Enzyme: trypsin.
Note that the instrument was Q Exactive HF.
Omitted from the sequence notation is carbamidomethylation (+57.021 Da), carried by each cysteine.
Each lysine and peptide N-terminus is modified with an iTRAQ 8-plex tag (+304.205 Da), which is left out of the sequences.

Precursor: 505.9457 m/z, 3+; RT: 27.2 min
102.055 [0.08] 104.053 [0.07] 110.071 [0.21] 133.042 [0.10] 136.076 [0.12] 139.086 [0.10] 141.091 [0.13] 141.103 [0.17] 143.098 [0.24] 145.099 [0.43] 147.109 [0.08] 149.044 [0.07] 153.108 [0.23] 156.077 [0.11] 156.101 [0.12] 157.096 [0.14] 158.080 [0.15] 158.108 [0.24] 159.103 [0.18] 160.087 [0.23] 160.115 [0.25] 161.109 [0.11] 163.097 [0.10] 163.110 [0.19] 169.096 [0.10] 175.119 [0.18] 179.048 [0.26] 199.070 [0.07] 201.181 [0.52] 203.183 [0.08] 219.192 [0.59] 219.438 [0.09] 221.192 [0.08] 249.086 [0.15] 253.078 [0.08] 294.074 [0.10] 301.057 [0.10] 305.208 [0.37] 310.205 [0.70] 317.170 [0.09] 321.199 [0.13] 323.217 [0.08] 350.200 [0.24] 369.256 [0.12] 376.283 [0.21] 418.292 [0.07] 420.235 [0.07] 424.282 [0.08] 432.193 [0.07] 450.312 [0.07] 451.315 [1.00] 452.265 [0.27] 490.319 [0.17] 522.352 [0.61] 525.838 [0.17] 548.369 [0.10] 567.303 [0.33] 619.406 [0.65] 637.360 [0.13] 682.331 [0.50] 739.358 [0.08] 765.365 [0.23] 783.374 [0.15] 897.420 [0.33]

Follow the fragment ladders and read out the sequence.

The precursor at m/z 505.9457 with charge 3+ has a neutral mass of 1514.815 Da.

y series from the C-terminal end, starting value H2O + H+ (19.018):
y1 451.315: +432.297 = K(+304.21)
y2 522.352: +71.037 = A
y3 619.406: +97.054 = P
Beyond the last y ion, up to the whole peptide (MH+): 896.42 = a stretch of undetermined residues

We read the b series from the N-terminus, starting from a proton (1.007):
b2 567.303: +566.296 = perhaps D + F, or M + M, after taking off the terminal +304.21 (order unknown)
b3 682.331: +115.028 = D
b4 783.374: +101.043 = T
b5 897.420: +114.046 = N
Whole peptide (MH+, less water) minus the last b ion: 600.39 = a stretch of undetermined residues

The steps fix [566.296 Da]DTNPAK, where a mass stands for residues that they leave open.

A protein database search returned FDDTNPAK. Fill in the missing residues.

566.296 = [+304.2054]-FD (calculated 566.301)
Calculated mass 1514.819 Da; observed 1514.815 Da.

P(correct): 98%
Fragment matches:
451.315 y1
522.352 y2
619.406 y3
310.205 y3++
567.303 b2
682.331 b3
783.374 b4
897.420 b5
765.365 b4-H2O
424.282 a1
305.208 cleaved tag